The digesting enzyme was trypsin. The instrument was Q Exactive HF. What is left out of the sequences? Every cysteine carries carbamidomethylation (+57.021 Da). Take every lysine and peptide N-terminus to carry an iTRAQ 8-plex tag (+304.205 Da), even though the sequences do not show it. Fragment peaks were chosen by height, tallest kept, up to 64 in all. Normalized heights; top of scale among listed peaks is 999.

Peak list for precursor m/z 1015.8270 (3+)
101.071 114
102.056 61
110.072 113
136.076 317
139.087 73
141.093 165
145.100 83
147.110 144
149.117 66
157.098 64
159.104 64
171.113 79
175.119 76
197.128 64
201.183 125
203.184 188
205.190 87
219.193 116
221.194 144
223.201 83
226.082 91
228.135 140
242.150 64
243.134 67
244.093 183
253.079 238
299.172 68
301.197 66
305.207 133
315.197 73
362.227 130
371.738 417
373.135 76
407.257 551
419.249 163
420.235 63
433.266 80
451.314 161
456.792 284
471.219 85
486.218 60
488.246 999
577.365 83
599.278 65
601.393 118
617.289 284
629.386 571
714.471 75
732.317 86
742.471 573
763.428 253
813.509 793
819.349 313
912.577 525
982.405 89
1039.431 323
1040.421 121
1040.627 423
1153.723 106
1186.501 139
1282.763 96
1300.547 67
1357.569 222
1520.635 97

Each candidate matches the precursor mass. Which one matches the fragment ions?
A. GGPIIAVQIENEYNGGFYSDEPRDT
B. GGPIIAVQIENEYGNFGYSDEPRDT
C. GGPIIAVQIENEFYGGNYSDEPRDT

The answer is GGPIIAVQIENEYGNFGYSDEPRDT, option B.

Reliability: secure
Peak annotations: y4 488.246; b6 813.509; b5 742.471; b4 629.386; b7 912.577; b8 1040.627; y9 1039.431; imm. Y 136.076; y7 819.349; y5 617.289; y12 1357.569; int. EN 244.093; b2 419.249; int. VQ 228.135; y10 1186.501; b1 362.227; a4 601.393; imm. Q 101.071; b9 1153.723; y13 1520.635; b10 1282.763; int. EN-H2O 226.082; y8 982.405; y6 732.317; y4-NH3 471.219; int. AV 171.113; int. ENE 373.135; int. AVQ 299.172; y11 1300.547; int. IE 243.134; y5-H2O 599.278; int. QI 242.150; y1-H2O 102.056; int. IENE 486.218